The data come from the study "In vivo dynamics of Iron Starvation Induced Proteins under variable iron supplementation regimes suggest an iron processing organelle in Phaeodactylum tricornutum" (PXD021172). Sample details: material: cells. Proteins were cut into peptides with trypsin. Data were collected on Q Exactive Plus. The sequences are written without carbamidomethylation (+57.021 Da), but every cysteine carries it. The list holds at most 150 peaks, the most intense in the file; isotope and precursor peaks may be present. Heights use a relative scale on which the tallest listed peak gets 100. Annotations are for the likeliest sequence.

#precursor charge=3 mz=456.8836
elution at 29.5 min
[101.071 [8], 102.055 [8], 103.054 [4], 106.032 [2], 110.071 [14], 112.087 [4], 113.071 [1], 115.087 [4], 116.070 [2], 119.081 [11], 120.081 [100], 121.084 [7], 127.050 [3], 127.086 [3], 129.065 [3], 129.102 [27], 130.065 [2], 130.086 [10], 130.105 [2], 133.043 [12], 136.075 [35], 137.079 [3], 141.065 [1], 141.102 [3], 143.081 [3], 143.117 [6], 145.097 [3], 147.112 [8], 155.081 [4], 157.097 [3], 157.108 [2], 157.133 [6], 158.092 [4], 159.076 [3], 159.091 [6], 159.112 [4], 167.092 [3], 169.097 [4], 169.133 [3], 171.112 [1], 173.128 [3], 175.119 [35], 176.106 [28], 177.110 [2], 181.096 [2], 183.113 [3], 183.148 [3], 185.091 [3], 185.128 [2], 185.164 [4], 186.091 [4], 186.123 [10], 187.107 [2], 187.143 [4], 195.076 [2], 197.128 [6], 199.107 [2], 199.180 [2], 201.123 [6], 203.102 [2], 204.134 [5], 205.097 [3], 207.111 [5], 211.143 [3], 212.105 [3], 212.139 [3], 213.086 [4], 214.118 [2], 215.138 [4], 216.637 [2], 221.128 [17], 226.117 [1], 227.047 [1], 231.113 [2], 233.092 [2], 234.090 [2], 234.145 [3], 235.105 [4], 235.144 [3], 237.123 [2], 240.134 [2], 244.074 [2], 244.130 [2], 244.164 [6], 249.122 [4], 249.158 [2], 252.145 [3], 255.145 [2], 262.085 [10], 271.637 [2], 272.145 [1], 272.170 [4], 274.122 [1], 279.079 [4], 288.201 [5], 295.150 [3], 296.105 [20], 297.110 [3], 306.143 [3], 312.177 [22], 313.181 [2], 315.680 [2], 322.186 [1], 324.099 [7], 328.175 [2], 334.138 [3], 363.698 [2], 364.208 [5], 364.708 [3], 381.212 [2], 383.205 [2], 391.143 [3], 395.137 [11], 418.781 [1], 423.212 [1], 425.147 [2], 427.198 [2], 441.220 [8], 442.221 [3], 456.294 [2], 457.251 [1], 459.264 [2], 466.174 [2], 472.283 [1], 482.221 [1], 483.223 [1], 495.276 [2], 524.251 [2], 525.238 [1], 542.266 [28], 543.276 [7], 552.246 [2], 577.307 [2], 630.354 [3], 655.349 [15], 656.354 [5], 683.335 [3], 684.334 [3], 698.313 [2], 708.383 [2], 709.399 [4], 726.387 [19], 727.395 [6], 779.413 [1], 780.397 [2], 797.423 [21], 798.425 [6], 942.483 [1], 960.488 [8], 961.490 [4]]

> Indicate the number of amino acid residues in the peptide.
Residue count: 11.

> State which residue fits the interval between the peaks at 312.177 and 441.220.
Gap: 129.043 | Match: glutamate (E) | Residue mass: 129.043

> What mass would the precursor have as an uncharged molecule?
1367.629 Da, from (m/z − 1.00728) × 3.

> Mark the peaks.
immonium F 120.081 | immonium Y 136.075 | y1 175.119 | y4 542.266 | y2 312.177 | y7 797.423 | CY-28 internal 296.105 | y6 726.387 | a2 221.128 | y5 655.349 | immonium H 110.071 | immonium C(cam) 133.043 | CYA internal 395.137 | TC internal 262.085 | immonium E 102.055 | y8 960.488 | y3 441.220 | CY internal 324.099 | immonium F+i 121.084 | y7+i 798.425 | y6+i 727.395 | LT-18 internal 197.128 | AL-28 internal 157.133 | YA-28 internal 207.111 | y5+i 656.354 | b2 249.122 | YA internal 235.105 | LT internal 215.138 | y1-17 158.092 | AA-28 internal 115.087 | LT-28 internal 187.143 | y8+i 961.490 | immonium R-17 112.087 | CY-28 internal+i 297.110 | YAA internal 306.143 | y2-17 295.150 | immonium Y+i 137.079 | AA internal 143.081 | y3+i 442.221 | b3-18 391.143 | y3-18^2 212.105 | y6-18 708.383 | y1-18 157.108 | AL internal 185.128 | y4-18 524.251 | TC-28 internal 234.090 | TCY internal 425.147 | y5^2 328.175 | y4^2 271.637 | y7-17 780.397 | TC-18 internal 244.074 | b2-18 231.113 | y2+i 313.181 | y6^2 363.698 | y9-17^2 552.246 | CYAA internal 466.174 | y8-18 942.483 | y3-18 423.212 | y7-18 779.413 | y4-17 525.238

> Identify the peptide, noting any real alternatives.
#1 FTCYAALTEHR [0.99]

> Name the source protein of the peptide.
FAD-binding domain-containing protein (PTTT1_LOCUS11460, A0A8J9S2H2), residues 337 to 347.